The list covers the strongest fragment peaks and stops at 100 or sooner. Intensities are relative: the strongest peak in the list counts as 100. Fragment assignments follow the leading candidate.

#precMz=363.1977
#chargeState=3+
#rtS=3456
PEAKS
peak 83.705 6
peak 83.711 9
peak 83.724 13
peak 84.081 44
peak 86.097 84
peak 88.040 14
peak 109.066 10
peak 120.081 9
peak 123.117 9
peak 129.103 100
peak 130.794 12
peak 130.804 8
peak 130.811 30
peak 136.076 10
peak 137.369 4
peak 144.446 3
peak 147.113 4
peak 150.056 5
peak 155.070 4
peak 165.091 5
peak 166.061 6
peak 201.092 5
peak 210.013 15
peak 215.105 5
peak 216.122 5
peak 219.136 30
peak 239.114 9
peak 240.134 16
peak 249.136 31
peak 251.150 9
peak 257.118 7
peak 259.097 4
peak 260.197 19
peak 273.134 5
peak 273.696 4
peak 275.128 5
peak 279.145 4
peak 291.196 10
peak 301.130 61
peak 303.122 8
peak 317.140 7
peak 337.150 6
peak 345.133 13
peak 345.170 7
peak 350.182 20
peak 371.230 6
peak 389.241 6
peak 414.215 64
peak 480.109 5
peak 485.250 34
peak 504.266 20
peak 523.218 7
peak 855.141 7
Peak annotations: 84.081 (Imm-K-NH3), 86.097 (Imm-L/I), 88.040 (Imm-D), 136.076 (Imm-Y), 260.197 (y2), 273.134 (a2), 301.130 (b2), 371.230 (y3-H2O), 389.241 (y3), 414.215 (b3), 485.250 (b4), 504.266 (y4)
ID: YHIAVDEKL
Match probability: 99%
Molecular formula: C50H78N12O15 | Precursor error: +0.3 ppm | Explained intensity: 44% | Cleavages seen: 6 of 8 | Source protein: WD repeat-containing protein 81 (WDR81, Q562E7) | Species: Homo sapiens | Residues whose order the peaks leave open: Y1-H2, K8-L9

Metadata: The material is from Homo sapiens. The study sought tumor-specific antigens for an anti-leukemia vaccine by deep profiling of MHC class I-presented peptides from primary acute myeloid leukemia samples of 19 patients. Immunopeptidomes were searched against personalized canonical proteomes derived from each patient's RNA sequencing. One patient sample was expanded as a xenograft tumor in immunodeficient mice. Recorded for this sample: material: leukemic blasts; clinical group: acute myeloid leukemia; extract: MHC class I peptides. Protease treatment was omitted before the peptides were measured. Acquired on Q Exactive HF.